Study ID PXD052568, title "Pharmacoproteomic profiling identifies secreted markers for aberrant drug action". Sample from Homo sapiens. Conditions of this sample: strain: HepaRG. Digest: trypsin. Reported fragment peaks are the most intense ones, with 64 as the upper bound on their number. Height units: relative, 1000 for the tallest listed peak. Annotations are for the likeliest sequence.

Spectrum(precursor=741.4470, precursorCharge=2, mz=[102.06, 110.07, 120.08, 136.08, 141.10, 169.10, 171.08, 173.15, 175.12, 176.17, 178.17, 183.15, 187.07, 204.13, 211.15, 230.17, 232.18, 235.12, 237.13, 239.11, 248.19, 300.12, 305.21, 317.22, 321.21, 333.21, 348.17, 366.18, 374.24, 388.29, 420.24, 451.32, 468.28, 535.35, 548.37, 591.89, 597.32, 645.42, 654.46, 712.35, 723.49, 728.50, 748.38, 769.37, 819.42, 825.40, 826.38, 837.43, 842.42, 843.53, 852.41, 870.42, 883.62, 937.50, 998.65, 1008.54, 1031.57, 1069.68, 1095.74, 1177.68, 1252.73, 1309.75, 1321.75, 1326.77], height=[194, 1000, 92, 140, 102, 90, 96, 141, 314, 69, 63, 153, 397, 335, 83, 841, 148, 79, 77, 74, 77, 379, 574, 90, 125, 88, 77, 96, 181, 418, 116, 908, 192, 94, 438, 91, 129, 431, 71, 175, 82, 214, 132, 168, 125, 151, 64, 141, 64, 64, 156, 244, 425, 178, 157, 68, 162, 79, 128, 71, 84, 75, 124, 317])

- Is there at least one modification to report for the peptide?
  Yes, this peptide has acetylation on the N-terminus, a TMTpro tag on K7 and a TMTpro tag on K8.

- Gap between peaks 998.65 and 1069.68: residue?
  Difference 71.03, in line with alanine (A) (residue mass 71.04).

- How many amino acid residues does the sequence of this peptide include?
  Residue count: 8.

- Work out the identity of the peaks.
  451.32 (y1), 883.62 (y2), 998.65 (y3), 1069.68 (y4), 535.35 (y4^2), 591.89 (y5^2), 171.08 (b2), 300.12 (b3), 1031.57 (b7), 102.06 (Imm-E), 305.21 (intact tag)

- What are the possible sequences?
  [Acetyl]-AGELADK[TMTpro]K[TMTpro] [99%]

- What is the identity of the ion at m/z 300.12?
  The peak at m/z 300.12 comes from b3, that is, the first 3 residues (AGE), charge 1+.